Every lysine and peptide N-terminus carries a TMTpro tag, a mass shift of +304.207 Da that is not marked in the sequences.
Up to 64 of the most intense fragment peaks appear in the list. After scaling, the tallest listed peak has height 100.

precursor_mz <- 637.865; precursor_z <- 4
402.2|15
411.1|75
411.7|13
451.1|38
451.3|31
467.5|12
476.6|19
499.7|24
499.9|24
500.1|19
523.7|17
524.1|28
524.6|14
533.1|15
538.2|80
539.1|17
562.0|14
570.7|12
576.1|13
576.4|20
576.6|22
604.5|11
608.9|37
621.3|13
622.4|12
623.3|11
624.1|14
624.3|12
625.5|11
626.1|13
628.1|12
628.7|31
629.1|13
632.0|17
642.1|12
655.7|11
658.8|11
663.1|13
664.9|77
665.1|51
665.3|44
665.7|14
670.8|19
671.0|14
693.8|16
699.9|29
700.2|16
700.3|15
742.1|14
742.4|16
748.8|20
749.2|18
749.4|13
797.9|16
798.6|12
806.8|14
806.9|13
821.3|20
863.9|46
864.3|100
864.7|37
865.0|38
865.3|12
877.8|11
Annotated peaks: 411.1 is y5²⁺; 451.1 is y1; 533.1 is b7²⁺ or y9³⁺; 538.2 is y2; 539.1 is y2 isotope; 624.1 is b3; 742.4 is y8²⁺; 749.4 is b8²⁺; 806.8 is b9²⁺; 821.3 is y5; 864.3 is b10²⁺
Peptide: N(+0.98)GFIQSLKDDPSVSK
Confidence in the match: fairly confident
Formula: C95[13C]21H189N21[15N]6O35 | Monoisotopic mass: 2547.4366 Da | Intensity explained: 27% | Taxon: Staphylococcus aureus | Precursor neutral mass: 2547.431 Da

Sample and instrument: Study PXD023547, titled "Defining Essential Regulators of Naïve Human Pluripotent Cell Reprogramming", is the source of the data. Sample origin: Homo sapiens. Sample details: material: pluripotent stem cell chromatin; extract: anti-PCGF3+5 chromatin immunoprecipitation (RIME). Digestion protease: trypsin. Peptides were fragmented with CID and the spectra were recorded on Orbitrap Fusion Lumos. Expect fragment mass errors of up to 0.5 m/z.